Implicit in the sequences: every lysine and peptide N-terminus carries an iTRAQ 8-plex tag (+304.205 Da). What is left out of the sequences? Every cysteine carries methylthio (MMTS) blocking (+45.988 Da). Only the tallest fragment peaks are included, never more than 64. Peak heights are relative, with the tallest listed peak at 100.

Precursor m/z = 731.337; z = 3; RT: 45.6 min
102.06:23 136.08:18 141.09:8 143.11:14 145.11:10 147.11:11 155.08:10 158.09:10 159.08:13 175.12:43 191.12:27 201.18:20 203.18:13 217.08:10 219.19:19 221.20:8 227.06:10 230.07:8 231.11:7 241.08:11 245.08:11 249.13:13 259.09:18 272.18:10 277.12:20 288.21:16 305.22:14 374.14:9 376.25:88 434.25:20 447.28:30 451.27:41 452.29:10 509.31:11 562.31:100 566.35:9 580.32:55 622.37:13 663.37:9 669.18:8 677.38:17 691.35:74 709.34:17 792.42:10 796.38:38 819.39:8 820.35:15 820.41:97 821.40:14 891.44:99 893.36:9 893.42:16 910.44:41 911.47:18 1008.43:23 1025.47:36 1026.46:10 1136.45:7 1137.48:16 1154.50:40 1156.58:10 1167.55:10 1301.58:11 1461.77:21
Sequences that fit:
1. AADEEAFEDNSEEYIR (confidence 99%)
Share of listed intensity explained: 69% | Bonds covered: 15 of 15 | From protein: Exportin-2 (CSE1L, P55060) | Protein positions: 356-371 | Measured neutral mass: 2190.989 Da | Order taken from the database: none
Ion assignments:
imm. E: 102.06
y1: 175.12
int(SE): 217.08
int(EE-18): 241.08
int(DE): 245.08
int(EE): 259.09
int(FE): 277.12
y2: 288.21
b1: 376.25
y3-17: 434.25
b2: 447.28
y3: 451.27
b3: 562.31
y4: 580.32
b4: 691.35
y5: 709.34
y6: 796.38
b5: 820.41
b6: 891.44
y7-17: 893.42
y7: 910.44
y8-17: 1008.43
y8: 1025.47
y9-17: 1137.48
y9: 1154.50
b8: 1167.55
y10: 1301.58

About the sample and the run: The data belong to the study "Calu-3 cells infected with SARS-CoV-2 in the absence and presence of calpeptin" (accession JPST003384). The biological material was derived from Homo sapiens. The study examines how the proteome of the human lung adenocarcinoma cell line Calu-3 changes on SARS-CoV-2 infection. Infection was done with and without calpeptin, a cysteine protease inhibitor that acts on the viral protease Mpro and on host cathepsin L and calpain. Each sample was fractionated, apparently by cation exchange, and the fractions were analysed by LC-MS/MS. Conditions of this sample: strain: Calu-3; material: cells. The proteins were cleaved with trypsin. Mass spectrometer used: TripleTOF 5600.